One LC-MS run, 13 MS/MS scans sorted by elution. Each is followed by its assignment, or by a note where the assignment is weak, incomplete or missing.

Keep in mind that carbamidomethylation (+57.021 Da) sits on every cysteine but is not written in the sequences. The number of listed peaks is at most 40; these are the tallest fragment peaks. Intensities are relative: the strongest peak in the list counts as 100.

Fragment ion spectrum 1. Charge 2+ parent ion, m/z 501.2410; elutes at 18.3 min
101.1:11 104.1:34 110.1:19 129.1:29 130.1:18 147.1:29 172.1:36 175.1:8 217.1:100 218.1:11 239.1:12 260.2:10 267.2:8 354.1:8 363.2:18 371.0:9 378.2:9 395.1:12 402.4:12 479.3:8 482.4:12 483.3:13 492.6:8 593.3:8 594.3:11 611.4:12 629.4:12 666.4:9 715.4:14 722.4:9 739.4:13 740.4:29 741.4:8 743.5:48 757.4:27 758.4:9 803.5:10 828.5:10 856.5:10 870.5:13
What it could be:
1. MIQEHTDK | 98%
Modified residues: none
Theoretical neutral mass: 1000.4648 Da
Order not shown by the fragments: E4-H5
Labelled peaks:
- y1, 147.1
- y3, 363.2
- y5, 629.4
- y6, 757.4
- y7, 870.5
- b6, 740.4
- y1-H2O, 129.1
- y4-NH3, 483.3
- y6-H2O, 739.4
- b6-H2O, 722.4
- a2, 217.1
- a5 or y5-H2O, 611.4
- H immonium, 110.1
- b6 13C, 741.4
- y6 13C, 758.4

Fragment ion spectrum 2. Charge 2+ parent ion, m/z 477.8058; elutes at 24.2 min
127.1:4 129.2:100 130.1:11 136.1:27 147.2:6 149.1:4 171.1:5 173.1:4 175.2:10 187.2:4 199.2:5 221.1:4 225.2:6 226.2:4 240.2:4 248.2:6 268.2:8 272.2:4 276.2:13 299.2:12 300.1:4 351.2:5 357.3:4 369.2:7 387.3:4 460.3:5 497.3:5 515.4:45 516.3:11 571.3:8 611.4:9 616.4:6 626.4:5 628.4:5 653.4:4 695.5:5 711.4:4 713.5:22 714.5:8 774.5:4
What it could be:
1. IKPTPGLTK | 95%
Modified residues: none
Theoretical neutral mass: 953.5910 Da
Order not shown by the fragments: I1-K2, P5-L7
Labelled peaks:
- y1, 147.2
- y2, 248.2
- y5, 515.4
- y6, 616.4
- y7, 713.5
- y7^2, 357.3
- y1-H2O, 129.2
- y5-H2O, 497.3
- y7-H2O, 695.5
- b2-NH3, 225.2
- y5 13C, 516.3
- y7 13C, 714.5

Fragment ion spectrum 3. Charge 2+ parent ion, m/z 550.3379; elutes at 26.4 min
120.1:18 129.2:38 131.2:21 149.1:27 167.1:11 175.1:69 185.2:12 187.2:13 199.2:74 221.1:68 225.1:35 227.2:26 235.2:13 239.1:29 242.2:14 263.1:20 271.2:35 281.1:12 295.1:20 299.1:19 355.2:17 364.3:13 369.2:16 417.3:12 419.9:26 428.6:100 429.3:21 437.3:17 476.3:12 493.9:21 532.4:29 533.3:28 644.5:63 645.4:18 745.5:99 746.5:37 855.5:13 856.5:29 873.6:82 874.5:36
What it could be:
1. LLQTGGLNKR | 95%
Modified residues: none
Theoretical neutral mass: 1098.6509 Da
Order not shown by the fragments: G5-L7, N8-K9
Labelled peaks:
- y1, 175.1
- y3, 417.3
- y6, 644.5
- y7, 745.5
- y8, 873.6
- y8^2, 437.3
- y9^2, 493.9
- b2, 227.2
- b3, 355.2
- y8-H2O, 855.5
- y8-NH3, 856.5
- a2, 199.2
- y6 13C, 645.4
- y7 13C, 746.5
- y8 13C, 874.5

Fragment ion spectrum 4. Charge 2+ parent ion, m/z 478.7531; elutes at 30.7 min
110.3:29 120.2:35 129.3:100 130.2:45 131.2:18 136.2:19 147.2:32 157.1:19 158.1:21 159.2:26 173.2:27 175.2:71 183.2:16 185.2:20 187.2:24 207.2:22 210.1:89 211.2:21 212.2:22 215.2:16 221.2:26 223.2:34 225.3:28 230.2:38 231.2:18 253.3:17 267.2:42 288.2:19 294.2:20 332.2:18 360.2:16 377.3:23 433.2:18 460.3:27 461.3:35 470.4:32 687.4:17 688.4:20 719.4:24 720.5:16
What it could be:
1. RLYFSDR | 50%
2. none of these | 50%
Labelled peaks:
- y1, 175.2
- y3, 377.3
- y5, 687.4
- b3, 433.2
- y1-H2O, 157.1
- y1-NH3, 158.1
- y3-NH3, 360.2
- b2-NH3, 253.3
- a1, 129.3
- F immonium, 120.2
- Y immonium, 136.2

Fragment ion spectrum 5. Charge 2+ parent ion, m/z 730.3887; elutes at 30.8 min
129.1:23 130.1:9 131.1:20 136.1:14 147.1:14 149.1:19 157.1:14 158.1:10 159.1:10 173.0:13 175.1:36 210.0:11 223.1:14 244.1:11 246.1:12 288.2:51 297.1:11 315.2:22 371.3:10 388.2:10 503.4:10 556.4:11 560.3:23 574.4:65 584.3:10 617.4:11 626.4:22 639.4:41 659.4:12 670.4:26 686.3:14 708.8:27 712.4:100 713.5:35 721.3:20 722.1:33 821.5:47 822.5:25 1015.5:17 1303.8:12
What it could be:
1. RPAAGADPYLVSSR | 85%
2. none of these | 15%
Modified residues: none
Theoretical neutral mass: 1458.7579 Da
Order not shown by the fragments: P2-D7, P8-V11
Labelled peaks:
- y1, 175.1
- y7, 821.5
- y13, 1303.8
- b7, 639.4
- b11^2, 556.4
- y1-H2O, 157.1
- y2-H2O, 244.1
- a1, 129.1
- a3, 297.1
- parent-H2O^2, 721.3
- Y immonium, 136.1
- y7 13C, 822.5

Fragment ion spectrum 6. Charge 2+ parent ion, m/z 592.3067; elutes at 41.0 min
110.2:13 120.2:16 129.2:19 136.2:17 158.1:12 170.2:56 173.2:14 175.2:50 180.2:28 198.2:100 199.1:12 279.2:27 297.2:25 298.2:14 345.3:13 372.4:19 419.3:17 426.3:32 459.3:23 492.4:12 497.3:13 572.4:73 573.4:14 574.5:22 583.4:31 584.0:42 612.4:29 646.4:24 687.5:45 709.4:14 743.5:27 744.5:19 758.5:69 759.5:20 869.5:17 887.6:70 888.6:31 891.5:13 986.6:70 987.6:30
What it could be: unknown

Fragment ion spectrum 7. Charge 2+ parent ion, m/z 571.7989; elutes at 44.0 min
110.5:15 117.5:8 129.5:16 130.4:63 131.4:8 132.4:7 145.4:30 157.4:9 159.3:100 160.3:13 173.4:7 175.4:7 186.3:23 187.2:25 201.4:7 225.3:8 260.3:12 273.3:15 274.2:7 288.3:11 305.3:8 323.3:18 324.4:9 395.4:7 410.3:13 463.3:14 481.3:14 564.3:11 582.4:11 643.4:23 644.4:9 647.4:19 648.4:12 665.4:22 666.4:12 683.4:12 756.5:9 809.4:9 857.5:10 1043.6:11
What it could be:
1. VGETITFYGR | 90%
Modified residues: none
Theoretical neutral mass: 1141.5768 Da
Order not shown by the fragments: T6-F7, Y8-G9
Labelled peaks:
- y1, 175.4
- y3, 395.4
- y5, 643.4
- y6, 756.5
- y7, 857.5
- y9, 1043.6
- b2, 157.4
- y5 13C, 644.4

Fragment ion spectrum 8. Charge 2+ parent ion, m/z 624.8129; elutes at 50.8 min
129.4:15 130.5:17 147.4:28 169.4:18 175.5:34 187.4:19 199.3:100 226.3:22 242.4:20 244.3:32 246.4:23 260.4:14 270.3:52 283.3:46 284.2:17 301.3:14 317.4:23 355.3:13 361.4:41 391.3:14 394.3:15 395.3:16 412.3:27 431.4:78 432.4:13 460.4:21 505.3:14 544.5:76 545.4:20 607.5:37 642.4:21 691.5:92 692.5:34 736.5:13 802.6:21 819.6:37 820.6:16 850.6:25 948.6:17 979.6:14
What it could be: unknown

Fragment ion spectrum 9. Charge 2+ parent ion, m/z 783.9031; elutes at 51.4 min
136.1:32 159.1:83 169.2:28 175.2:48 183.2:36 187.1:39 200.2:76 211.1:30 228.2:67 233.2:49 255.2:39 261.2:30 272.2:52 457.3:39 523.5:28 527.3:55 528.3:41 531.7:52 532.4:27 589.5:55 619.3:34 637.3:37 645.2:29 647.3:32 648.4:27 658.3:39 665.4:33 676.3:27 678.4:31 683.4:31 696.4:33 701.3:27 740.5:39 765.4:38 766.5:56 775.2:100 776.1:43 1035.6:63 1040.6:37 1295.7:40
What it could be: none found

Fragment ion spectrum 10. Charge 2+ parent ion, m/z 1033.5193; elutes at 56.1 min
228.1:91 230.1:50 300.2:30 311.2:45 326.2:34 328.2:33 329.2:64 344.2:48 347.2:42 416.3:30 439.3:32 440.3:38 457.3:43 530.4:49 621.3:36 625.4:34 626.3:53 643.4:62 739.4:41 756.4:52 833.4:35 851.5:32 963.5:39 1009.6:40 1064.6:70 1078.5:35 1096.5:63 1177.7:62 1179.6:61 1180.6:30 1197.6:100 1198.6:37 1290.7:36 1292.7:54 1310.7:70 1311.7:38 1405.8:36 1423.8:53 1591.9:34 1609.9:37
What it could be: none found

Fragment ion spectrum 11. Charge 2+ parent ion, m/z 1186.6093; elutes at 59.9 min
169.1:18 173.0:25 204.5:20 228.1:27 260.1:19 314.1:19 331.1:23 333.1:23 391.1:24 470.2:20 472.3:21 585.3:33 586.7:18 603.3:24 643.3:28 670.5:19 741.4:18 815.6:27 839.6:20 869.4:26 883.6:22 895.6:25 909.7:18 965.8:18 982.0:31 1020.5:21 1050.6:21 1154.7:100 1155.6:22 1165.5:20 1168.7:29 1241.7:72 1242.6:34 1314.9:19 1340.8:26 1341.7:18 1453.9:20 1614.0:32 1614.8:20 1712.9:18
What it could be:
1. SSSTSPIVCIVSPGANPTDEIIK | 90%
Modified residues: only the fixed ones
Theoretical neutral mass: 2371.1941 Da
Order not shown by the fragments: S1-I7, P13-N16, P17-K23
Labelled peaks:
- y7, 815.6
- y11, 1154.7
- y12, 1241.7
- y13, 1340.8
- y14, 1453.9
- y15, 1614.0
- y16, 1712.9
- b8-H2O, 741.4
- y11 13C, 1155.6
- y12 13C, 1242.6
- y13 13C, 1341.7
- y15 13C, 1614.8

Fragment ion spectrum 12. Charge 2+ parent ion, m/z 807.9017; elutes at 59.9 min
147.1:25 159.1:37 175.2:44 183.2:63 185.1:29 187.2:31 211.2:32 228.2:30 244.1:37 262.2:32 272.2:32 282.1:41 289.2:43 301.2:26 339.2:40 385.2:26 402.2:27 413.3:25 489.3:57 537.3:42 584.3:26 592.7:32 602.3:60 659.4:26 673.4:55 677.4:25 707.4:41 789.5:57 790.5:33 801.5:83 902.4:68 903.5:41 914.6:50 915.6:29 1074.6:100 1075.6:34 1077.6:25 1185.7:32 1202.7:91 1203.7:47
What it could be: none found

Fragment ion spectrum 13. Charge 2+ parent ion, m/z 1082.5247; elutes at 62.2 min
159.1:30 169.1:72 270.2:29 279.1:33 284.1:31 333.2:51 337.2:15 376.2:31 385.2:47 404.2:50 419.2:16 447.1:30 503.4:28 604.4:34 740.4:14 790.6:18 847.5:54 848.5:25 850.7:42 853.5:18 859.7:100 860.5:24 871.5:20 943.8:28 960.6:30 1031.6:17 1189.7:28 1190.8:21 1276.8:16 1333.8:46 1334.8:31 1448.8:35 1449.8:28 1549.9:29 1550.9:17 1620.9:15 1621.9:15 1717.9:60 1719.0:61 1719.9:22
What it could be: not identified

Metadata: Organism(s): Trypanosoma brucei. The peptides result from digestion with trypsin. Recorded with HCD fragmentation (instrument: Orbitrap Fusion Lumos). Low-resolution MS/MS; allow 0.5 m/z on fragment masses.